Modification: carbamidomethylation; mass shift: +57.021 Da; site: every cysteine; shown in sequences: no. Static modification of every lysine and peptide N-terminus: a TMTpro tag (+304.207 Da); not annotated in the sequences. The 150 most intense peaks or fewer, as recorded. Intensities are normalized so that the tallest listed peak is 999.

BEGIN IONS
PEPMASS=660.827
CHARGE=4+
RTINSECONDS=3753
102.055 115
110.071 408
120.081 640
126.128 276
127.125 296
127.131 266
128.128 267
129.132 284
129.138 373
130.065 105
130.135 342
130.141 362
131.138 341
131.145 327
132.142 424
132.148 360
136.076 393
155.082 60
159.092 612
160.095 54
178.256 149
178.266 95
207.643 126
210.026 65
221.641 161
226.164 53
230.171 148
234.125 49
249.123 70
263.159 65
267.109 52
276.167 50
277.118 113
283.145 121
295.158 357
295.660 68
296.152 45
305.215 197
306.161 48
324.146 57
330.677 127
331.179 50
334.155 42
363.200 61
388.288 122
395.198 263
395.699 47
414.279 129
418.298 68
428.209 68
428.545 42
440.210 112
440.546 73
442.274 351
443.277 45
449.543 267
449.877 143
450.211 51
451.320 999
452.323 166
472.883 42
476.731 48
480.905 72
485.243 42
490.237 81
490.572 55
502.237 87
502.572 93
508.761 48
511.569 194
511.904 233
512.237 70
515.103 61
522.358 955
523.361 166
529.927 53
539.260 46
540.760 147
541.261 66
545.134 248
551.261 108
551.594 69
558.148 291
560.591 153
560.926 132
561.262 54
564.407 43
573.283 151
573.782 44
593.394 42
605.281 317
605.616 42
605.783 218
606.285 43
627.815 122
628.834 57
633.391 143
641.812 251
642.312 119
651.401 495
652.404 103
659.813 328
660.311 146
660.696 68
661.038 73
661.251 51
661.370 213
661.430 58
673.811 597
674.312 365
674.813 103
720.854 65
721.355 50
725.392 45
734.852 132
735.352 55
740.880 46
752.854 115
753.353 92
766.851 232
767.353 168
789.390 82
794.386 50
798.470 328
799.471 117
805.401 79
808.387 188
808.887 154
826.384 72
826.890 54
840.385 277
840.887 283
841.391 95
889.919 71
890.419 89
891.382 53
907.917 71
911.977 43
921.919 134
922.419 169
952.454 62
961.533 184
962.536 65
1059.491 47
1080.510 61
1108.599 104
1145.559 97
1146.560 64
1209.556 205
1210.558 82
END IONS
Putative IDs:
* HM(ox)AEYQEHWFYFEAK: 0.99
Modified residues: oxidation on M2; Elemental formula: C112[13C]14H172N24[15N]4O32S; Calculated monoisotopic mass: 2639.2764 Da; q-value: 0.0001; Species: Mus musculus; Measured neutral mass: 2639.279 Da
Labelled peaks:
451.320	y1
522.358	y2
120.081	imm(F)
159.092	imm(W)
673.811	b8²⁺
651.401	y3
132.142	reporter ion
110.071	imm(H)
136.076	imm(Y)
129.138	reporter ion
674.312	b8²⁺ isotope
130.141	reporter ion
132.148	reporter ion
295.158	b2²⁺
442.274	b1
130.135	reporter ion
131.138	reporter ion
798.470	y4
131.145	reporter ion
605.281	b7²⁺
127.125	reporter ion
129.132	reporter ion
840.887	b10²⁺ isotope
840.385	b10²⁺
126.128	reporter ion
128.128	reporter ion
449.543	b8³⁺
127.131	reporter ion
395.198	b4²⁺
511.904	b9³⁺ isotope
766.851	b9²⁺
605.783	b7²⁺ isotope
1209.556	b7
305.215	cleaved tag
511.569	b9³⁺
961.533	y5
922.419	b11²⁺ isotope
767.353	b9²⁺ isotope
523.361	y2 isotope
452.323	y1 isotope
221.641	b1²⁺
560.591	b10³⁺
540.760	b6²⁺
633.391	y3-H2O
449.877	b8³⁺ isotope
921.919	b11²⁺
560.926	b10³⁺ isotope
414.279	a1
330.677	b3²⁺
799.471	y4 isotope
102.055	imm(E)
277.118	int. FE
1108.599	y6
674.813	b8²⁺ 2nd isotope
652.404	y3 isotope
1145.559	b7-CH4SO
841.391	b10²⁺ 2nd isotope
1210.558	b7 isotope
789.390	b4
512.237	b9³⁺ 2nd isotope
249.123	int. FE-CO
295.660	b2²⁺ isotope
541.261	b6²⁺ isotope
962.536	y5 isotope
1146.560	b7-CH4SO isotope
952.454	b5
1080.510	b6
324.146	int. HW
160.095	imm(W) isotope
561.262	b10³⁺ 2nd isotope
226.164	y1²⁺
267.109	int. EH
450.211	b8³⁺ 2nd isotope
331.179	b3²⁺ isotope
476.731	b5²⁺
306.161	int. WF-CO
395.699	b4²⁺ isotope
443.277	b1 isotope
725.392	b4-CH4SO
296.152	int. HW-CO
606.285	b7²⁺ 2nd isotope
334.155	int. WF

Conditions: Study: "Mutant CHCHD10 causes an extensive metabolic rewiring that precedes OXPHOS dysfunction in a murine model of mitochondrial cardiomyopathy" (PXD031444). The sample is from Mus musculus. Proteolytic enzyme: trypsin. Instrument used: Orbitrap Fusion Lumos. Fragmentation used: HCD.